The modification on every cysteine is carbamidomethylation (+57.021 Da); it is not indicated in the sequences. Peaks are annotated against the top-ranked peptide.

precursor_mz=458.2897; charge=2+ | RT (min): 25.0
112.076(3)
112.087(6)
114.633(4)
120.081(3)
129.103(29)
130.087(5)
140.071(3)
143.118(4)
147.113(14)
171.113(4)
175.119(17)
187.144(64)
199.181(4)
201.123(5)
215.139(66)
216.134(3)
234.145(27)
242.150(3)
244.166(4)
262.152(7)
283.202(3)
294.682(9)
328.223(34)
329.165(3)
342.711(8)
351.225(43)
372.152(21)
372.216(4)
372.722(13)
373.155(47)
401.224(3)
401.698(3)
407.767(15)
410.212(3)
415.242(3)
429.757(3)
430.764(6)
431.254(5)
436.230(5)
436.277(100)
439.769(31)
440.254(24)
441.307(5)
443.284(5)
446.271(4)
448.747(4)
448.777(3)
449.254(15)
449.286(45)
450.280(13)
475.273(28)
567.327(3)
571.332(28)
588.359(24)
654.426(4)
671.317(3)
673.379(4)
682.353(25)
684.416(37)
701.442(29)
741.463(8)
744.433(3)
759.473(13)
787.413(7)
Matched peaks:
m/z 112.087: imm R-NH3
m/z 143.118: LG-CO internal
m/z 171.113: LG internal
m/z 175.119: y1+
m/z 187.144: a2+
m/z 215.139: b2+
m/z 262.152: y2+
m/z 294.682: y5++
m/z 328.223: b3+
m/z 342.711: y6-NH3++
m/z 351.225: y6++
m/z 401.224: y3-NH3+
m/z 407.767: y7++
m/z 441.307: b4+
m/z 449.286: parent-H2O++
m/z 475.273: y4+
m/z 571.332: y5-NH3+
m/z 588.359: y5+
m/z 654.426: b6+
m/z 684.416: y6-NH3+
m/z 701.442: y6+
m/z 741.463: b7+
Potential peptides:
#1 TLLLGRSR [0.99]
Elemental formula: C39H74N14O11 | Calculated mass: 914.5661 Da | Share of listed intensity explained: 50% | Backbone bonds with an ion: 6 of 7 | Neutral mass: 914.565 Da | Order taken from the database: G5-R6

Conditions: Recorded for this sample: run type: standard. These are HCD spectra. The peptides are synthetic standards.